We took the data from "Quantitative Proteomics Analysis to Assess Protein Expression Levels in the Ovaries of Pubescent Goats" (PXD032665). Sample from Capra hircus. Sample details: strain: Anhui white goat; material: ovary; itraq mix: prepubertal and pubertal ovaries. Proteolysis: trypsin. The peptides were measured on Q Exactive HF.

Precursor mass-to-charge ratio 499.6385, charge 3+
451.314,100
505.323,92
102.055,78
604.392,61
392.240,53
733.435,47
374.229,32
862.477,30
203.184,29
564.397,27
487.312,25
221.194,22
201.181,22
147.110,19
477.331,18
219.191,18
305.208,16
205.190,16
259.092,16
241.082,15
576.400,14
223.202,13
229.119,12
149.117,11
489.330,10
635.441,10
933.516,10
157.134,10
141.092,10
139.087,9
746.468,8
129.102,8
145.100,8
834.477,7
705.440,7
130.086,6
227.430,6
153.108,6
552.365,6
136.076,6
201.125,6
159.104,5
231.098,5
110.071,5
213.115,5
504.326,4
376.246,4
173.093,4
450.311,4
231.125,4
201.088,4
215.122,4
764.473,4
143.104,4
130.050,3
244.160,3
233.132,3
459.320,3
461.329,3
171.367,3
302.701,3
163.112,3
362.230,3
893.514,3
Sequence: (+304.21)-SLVEEALK(+304.21), very strong, 99%
Modifications: an iTRAQ 8-plex tag on the N-terminus and an iTRAQ 8-plex tag on K8
Monoisotopic mass: 1495.9071 Da
Error: -9.0 ppm
Intensity explained: 67%
Bond coverage: 7 of 7
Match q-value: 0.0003
Neutral mass: 1495.894 Da
Order not shown by the fragments: none
Ion assignments:
| m/z | ion |
|---|---|
| 451.314 | y1 |
| 505.323 | b2 |
| 102.055 | immonium E |
| 604.392 | b3 |
| 392.240 | b1 |
| 733.435 | b4 |
| 374.229 | y4-NH3++ |
| 862.477 | b5 |
| 564.397 | y2 |
| 487.312 | b2-H2O |
| 477.331 | a2 |
| 305.208 | cleaved tag |
| 259.092 | int. EE |
| 241.082 | int. EE-H2O |
| 576.400 | a3 |
| 635.441 | y3 |
| 933.516 | b6 |
| 746.468 | y4-H2O |
| 834.477 | a5 |
| 705.440 | a4 |
| 231.098 | int. EE-CO |
| 764.473 | y4 |
| 893.514 | y5 |